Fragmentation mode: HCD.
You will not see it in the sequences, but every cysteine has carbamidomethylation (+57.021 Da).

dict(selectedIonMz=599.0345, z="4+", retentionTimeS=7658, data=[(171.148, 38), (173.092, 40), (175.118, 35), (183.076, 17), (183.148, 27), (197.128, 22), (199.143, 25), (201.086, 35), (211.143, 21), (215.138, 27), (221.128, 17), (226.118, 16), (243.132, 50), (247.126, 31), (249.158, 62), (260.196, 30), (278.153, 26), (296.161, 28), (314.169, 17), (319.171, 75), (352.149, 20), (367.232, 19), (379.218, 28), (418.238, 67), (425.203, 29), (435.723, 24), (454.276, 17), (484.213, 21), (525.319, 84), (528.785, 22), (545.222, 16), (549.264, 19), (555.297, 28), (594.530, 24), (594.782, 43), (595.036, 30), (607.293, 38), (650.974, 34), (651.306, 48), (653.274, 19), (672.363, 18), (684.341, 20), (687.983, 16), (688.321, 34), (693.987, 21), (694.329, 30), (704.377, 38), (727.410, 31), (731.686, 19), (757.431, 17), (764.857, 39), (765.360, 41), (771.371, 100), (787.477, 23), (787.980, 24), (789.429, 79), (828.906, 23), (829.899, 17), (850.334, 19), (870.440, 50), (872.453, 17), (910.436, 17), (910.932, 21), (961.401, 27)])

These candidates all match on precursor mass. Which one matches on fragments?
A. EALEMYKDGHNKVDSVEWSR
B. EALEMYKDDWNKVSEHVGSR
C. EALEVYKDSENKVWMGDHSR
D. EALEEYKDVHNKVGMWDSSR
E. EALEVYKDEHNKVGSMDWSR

Answer: B
A count of matched b and y ions gives 10 for A, 18 for B, 6 for C, 7 for D and 6 for E.

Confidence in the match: near certain, 99%
Annotation:
- 175.118: y1
- 319.171: y3
- 418.238: y4
- 555.297: y5
- 278.153: y5 2+
- 684.341: y6
- 771.371: y7
- 870.440: y8
- 435.723: y8 2+
- 764.857: y13 2+
- 828.906: y14 2+
- 910.436: y15 2+
- 607.293: y15 3+
- 650.974: y16 3+
- 693.987: y17 3+
- 731.686: y18 3+
- 201.086: b2
- 314.169: b3
- 183.076: b2-H2O
- 296.161: b3-H2O
- 425.203: b4-H2O
- 173.092: a2
- 594.530: prec-H2O 4+
- 594.782: prec-NH3 4+
- 215.138: int. LE-CO
- 243.132: int. LE
- 595.036: prec-NH3 4+ iso1
- 651.306: y16 3+ iso1
- 765.360: y13 2+ iso1
- 910.932: y15 2+ iso1